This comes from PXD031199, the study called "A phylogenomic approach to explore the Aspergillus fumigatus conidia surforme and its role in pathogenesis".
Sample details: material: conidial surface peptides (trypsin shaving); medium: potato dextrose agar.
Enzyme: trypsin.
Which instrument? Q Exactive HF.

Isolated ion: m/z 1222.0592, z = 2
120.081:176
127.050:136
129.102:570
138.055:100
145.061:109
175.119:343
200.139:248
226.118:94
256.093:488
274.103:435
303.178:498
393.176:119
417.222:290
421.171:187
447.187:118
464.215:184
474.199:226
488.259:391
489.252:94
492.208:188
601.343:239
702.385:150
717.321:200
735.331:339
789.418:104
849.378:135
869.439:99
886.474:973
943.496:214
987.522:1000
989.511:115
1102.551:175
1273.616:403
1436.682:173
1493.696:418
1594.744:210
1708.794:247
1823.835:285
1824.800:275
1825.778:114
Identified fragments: y1+ +R (175.12), y3+ +GA (303.18), y4+ +N (417.22), y5+ +A (488.26), y6+ +L (601.34), y7+ +T (702.39), y8+ +S (789.42), y9+ +P (886.47), y10+ +T (987.52), y11+ +D (1102.55), y13+ +GN (1273.62), y14+ +Y (1436.68), y15+ +G (1493.70), y16+ +T (1594.74), y17+ +N (1708.79), y18+ +D (1823.84), b2+ +GS (145.06), b3+ +E (274.10), b4+ +F (421.17), b5+ +A (492.21), b7+ +KD (735.33), b8+ +N (849.38), y9-NH3+ (869.44), b2-H2O+ (127.05), b3-H2O+ (256.09), b5-H2O+ (474.20), b7-H2O+ (717.32), a4+ (393.18), a5+ (464.22), internal-AK (200.14), imm. F (120.08)
Proposed peptides:
#1 GSEFAKDNTGYGNDTPSTLANGAR (confidence 0.99)
Formula: C101H155N31O40
Monoisotopic mass: 2442.1048 Da
Mass error: -0.4 ppm
Matched intensity: 84%
Bond coverage: 20 of 23
Neutral mass: 2442.104 Da
Residues whose order the peaks leave open: G1-S2, G12-N13, G22-A23